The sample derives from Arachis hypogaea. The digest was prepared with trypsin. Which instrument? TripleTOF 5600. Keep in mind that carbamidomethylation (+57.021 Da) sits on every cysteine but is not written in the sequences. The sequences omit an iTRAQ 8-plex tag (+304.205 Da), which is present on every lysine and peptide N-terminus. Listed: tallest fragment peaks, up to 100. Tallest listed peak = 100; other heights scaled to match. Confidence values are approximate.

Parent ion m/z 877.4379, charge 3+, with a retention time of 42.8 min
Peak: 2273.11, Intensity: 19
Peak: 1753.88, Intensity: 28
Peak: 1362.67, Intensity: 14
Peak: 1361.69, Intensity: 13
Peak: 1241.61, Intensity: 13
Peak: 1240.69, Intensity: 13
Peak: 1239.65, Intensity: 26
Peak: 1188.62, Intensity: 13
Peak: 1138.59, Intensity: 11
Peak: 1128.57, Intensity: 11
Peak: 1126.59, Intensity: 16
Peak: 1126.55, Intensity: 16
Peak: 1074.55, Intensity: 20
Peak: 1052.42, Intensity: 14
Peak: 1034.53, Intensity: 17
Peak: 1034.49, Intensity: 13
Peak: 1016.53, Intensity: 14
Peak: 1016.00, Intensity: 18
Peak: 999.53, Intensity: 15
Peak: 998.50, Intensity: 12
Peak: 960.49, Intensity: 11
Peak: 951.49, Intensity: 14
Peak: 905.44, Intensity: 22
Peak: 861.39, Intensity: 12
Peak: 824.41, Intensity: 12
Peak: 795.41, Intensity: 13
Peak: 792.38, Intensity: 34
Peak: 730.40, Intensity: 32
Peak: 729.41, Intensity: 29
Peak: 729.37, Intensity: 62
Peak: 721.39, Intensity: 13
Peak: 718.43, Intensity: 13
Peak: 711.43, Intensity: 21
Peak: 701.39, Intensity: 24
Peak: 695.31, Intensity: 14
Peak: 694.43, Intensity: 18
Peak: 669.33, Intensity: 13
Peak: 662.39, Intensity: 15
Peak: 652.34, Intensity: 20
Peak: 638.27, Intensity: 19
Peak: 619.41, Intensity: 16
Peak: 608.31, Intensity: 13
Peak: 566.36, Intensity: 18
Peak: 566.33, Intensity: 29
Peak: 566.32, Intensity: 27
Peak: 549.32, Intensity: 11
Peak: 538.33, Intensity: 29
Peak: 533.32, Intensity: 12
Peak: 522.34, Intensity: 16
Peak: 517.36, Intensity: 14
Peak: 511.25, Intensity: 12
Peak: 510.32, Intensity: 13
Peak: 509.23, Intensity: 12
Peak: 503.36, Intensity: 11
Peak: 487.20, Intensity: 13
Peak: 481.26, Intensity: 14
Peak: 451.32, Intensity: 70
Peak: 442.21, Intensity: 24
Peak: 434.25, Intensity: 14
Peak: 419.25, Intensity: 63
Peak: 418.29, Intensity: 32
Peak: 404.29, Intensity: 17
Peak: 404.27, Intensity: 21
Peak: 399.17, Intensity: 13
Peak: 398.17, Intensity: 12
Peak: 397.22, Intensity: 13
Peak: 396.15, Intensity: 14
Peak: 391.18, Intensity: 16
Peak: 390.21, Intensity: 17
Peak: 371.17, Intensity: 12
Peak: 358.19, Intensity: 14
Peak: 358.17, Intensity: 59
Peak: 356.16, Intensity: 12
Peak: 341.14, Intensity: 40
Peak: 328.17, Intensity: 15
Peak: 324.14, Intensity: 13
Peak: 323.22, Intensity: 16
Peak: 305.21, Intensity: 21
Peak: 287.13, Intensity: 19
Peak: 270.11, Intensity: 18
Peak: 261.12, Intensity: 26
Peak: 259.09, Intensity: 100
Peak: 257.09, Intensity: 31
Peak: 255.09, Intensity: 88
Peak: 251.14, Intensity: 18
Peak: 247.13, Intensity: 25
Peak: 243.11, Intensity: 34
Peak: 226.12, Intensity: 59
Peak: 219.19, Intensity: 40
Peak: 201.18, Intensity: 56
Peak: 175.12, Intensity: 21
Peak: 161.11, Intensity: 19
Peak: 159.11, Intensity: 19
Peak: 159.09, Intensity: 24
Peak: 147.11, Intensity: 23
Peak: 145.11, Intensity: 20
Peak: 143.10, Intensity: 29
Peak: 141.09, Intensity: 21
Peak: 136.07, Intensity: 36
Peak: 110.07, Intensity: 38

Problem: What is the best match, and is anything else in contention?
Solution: NFYPGDQLPLWHEELEPQN
Probability: 0.99

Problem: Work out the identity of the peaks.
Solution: 419.25 b1, 729.37 b3, 358.17 y3, 341.14 y3-NH3, 110.07 H immonium, 136.07 Y immonium, 538.33 a2, 566.32 b2, 261.12 y2, 1239.65 b8, 701.39 a3, 2273.11 b16, 1016.00 b14++, 270.11 internal PGD, 1126.55 b7, 951.49 b13++, 396.15 internal HEE, 608.31 internal PGDQLP, 398.17 internal PGDQ, 998.50 b6, 509.23 internal HEEL, 1128.57 b16-NH3++

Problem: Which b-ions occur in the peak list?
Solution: b1, b2, b3, b6, b7, b8, b13, b14 and b16.

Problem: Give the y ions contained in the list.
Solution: y2 and y3.

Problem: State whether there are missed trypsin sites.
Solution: There are none.

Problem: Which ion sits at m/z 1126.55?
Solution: m/z 1126.55, ion b7, the first 7 residues (NFYPGDQ), charge 1+.